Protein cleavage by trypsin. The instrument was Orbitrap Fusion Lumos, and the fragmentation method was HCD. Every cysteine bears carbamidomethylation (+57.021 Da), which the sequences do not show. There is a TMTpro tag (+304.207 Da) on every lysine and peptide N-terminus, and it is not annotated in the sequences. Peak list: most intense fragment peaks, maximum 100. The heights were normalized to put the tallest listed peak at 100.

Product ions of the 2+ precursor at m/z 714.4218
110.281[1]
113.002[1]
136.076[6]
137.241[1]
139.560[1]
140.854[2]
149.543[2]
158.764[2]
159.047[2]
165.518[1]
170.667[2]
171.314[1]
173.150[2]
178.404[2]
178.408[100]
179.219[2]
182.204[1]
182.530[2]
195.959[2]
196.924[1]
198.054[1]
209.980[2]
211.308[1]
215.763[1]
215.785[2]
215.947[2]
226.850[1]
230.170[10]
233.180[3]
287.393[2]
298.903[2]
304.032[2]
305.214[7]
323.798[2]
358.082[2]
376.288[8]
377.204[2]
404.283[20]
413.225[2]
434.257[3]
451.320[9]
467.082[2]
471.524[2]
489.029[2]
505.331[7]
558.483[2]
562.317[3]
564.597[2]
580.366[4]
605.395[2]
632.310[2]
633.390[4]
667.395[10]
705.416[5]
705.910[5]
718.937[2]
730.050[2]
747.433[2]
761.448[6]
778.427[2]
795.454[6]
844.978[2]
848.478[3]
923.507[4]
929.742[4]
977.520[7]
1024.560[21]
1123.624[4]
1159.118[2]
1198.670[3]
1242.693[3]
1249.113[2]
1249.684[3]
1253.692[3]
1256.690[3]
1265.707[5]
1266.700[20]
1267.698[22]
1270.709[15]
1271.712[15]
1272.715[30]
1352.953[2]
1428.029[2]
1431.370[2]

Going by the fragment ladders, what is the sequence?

The precursor, m/z 714.4218 with charge state 2+, has neutral mass 1426.829 Da.

Beginning at water plus a proton (19.018), read the y ions from the C-terminus:
y1 451.320: +432.302 = K(+304.21)
y2 580.366: +129.046 = E
y3 667.395: +87.029 = S
y4 795.454: +128.059 = Q
y5 923.507: +128.053 = Q
y6 1024.560: +101.053 = T
From the end of the y ladder to the whole peptide (MH+): 403.28 = V with the terminal +304.21

The b ions, taken from the N-terminus, build up from a proton (1.007):
b1 404.283: +403.276 = V with the terminal +304.21
b2 505.331: +101.048 = T
b3 633.390: +128.059 = Q
b4 761.448: +128.058 = Q
b5 848.478: +87.030 = S
b6 977.520: +129.042 = E
Whole peptide (MH+, less water) minus the last b ion: 432.31 = K(+304.21)

This spectrum was matched to VTQQSEK, which has a computed mass of 1426.828 Da.

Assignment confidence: 0.99
Annotated peaks:
y6	1024.560
b1	404.283
y3	667.395
y1	451.320
a1	376.288
b6	977.520
intact tag	305.214
b2	505.331
y4	795.454
b4	761.448
parent-NH3^2	705.910
parent-H2O^2	705.416
y2	580.366
b3	633.390
y5	923.507
b5	848.478
a3	605.395
y4-NH3	778.427